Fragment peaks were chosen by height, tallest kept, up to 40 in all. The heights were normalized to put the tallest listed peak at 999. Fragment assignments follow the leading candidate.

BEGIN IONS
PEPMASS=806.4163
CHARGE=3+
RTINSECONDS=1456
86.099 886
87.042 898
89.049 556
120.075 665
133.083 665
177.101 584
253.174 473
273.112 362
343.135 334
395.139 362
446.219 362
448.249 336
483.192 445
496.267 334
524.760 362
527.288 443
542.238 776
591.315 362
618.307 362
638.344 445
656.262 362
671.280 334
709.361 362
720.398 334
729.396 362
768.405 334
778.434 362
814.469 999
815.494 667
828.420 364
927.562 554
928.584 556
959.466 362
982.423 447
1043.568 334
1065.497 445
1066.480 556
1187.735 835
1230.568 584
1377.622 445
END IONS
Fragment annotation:
* 814.469 = y7
* 927.562 = y8 +L
* 1187.735 = y10 +FI
* 982.423 = b9
* 542.238 = b10^2+ +T
* 1230.568 = b11 +F
* 1377.622 = b12 +F
* 86.099 = immonium L/I
Rank 1: TNATH(cam)SNAQTFFILGINEILR 0.20 / (cam)-TNATHSNAQTFFILGINEILR 0.10 / anything else 0.70

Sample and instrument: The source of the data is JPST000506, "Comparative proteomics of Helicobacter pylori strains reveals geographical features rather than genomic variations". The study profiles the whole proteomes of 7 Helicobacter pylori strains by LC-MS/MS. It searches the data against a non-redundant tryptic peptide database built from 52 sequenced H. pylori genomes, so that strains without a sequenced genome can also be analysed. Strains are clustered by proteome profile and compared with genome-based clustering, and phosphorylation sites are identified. The digestion used trypsin.